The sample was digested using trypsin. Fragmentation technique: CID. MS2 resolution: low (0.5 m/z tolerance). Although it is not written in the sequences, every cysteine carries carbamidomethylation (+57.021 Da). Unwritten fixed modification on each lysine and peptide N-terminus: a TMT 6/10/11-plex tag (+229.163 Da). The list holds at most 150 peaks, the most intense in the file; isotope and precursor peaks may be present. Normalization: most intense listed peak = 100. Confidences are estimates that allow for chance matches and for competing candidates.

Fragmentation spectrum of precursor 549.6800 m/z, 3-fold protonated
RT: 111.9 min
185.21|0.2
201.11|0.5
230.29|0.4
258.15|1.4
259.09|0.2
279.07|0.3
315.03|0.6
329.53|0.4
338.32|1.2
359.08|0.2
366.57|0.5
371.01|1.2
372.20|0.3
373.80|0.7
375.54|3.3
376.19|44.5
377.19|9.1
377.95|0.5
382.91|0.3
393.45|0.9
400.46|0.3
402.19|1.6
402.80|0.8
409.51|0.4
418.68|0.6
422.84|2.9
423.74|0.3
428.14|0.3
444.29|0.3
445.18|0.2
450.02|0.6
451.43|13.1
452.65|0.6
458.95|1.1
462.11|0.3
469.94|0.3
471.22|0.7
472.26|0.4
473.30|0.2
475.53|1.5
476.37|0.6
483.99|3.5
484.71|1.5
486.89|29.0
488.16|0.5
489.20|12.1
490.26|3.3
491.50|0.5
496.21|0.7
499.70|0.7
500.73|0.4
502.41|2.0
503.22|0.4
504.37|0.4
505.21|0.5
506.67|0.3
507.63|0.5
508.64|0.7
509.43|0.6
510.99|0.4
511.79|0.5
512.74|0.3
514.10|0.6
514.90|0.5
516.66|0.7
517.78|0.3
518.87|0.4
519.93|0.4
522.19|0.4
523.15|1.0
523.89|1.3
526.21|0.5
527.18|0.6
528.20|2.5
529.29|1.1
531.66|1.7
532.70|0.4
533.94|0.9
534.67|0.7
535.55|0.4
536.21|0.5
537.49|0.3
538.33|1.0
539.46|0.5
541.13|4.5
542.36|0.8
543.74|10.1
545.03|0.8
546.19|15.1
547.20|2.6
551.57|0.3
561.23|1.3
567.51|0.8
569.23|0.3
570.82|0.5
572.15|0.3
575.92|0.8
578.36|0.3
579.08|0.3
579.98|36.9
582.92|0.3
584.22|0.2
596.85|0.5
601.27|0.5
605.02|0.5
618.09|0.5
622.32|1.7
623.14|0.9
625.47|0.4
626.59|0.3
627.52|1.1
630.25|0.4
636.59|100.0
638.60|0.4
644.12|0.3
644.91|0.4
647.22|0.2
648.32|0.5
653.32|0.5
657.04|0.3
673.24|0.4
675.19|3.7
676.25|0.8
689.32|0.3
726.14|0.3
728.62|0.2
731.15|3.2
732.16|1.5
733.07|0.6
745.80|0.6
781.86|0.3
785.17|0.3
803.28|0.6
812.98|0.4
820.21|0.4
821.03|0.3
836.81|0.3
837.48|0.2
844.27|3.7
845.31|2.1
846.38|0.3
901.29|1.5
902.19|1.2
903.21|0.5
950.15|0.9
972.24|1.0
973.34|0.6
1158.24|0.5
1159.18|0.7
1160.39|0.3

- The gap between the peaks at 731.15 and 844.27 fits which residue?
  It works out to 113.12, which fits leucine or isoleucine (L/I) (residue mass 113.08).

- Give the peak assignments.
  * 376.19 = y1
* 489.20 = y2
* 546.19 = y3
* 675.19 = y4
* 731.15 = b5
* 844.27 = b6
* 422.84 = b6++
* 451.43 = b7++
* 486.89 = b8++
* 579.98 = b10++
* 636.59 = b11++
* 528.20 = y3-H2O
* 543.74 = p-H2O+++
* 377.19 = y1 iso1
* 490.26 = y2 iso1
* 529.29 = y3-H2O iso1
* 547.20 = y3 iso1
* 676.25 = y4 iso1
* 732.16 = b5 iso1
* 845.31 = b6 iso1

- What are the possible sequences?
  GLAFILGAEGIK
Conf.: 0.99
Close rivals: none in contention

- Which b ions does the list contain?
  b5, b6, b7, b8, b10 and b11.

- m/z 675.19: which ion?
  Peak m/z 675.19 -> y4: the last 4 residues (EGIK), charge 1+.